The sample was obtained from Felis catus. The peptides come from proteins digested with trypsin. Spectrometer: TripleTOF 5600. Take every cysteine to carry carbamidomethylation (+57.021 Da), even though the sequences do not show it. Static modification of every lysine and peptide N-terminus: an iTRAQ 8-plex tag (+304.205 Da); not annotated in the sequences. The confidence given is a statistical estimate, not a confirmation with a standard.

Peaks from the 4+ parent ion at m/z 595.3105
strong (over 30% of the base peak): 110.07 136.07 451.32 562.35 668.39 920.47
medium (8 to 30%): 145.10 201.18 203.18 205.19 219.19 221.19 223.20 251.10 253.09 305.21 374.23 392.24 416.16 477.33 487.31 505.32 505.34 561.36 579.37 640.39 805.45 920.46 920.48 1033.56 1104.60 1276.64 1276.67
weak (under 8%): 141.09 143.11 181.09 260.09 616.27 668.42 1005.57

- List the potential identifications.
  SLYHDIAGDTSGDYQK (0.99)

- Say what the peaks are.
  - immonium H, 110.07
- immonium Y, 136.07
- internal HD, 253.09
- internal SGD, 260.09
- cleaved tag, 305.21
- b1, 392.24
- internal YHD, 416.16
- y1, 451.32
- a2, 477.33
- b2-18, 487.31
- b2, 505.34
- y2-17, 562.35
- y2, 579.37
- a3, 640.39
- b3, 668.39
- b4, 805.45
- b5, 920.47
- a6, 1005.57
- b6, 1033.56
- b7, 1104.60
- b9, 1276.64

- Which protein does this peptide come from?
  Annexin (ANXA11, A0ABI7Z3U0), residues 504 to 519.

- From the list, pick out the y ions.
  y1 and y2.

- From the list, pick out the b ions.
  b1, b2, b3, b4, b5, b6, b7 and b9.

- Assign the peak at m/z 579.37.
  mz=579.37; ion=y2; description=the last 2 residues (QK), charge 1+